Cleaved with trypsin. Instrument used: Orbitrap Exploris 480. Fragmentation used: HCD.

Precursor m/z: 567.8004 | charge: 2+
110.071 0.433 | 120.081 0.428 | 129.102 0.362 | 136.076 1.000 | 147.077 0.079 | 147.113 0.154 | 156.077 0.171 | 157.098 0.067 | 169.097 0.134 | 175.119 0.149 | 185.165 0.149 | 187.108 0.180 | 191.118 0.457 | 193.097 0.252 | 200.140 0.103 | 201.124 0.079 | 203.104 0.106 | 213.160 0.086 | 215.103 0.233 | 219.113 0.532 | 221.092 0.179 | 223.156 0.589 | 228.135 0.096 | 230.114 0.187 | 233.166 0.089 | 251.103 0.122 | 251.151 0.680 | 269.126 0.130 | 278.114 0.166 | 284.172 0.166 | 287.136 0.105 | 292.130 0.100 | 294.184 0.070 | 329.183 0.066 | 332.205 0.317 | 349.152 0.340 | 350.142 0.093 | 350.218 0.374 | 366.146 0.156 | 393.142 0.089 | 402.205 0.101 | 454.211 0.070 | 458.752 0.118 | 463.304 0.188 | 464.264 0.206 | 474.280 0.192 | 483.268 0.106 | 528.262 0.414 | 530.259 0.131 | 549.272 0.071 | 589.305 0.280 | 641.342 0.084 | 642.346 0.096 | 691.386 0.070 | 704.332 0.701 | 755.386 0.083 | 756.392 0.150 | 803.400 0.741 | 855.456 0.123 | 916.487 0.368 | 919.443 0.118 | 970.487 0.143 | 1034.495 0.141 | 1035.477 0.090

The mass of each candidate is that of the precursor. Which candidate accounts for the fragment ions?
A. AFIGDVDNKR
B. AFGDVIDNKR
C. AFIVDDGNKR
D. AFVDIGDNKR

Pick C, AFIVDDGNKR. Tally of matched b and y ions: 6 for A, 4 for B, 8 for C and 5 for D.

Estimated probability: 99%
Explained peaks: 175.119 y1; 474.280 y4; 589.305 y5; 704.332 y6; 803.400 y7; 402.205 y7^2; 916.487 y8; 219.113 b2; 191.118 a2; 120.081 Imm-F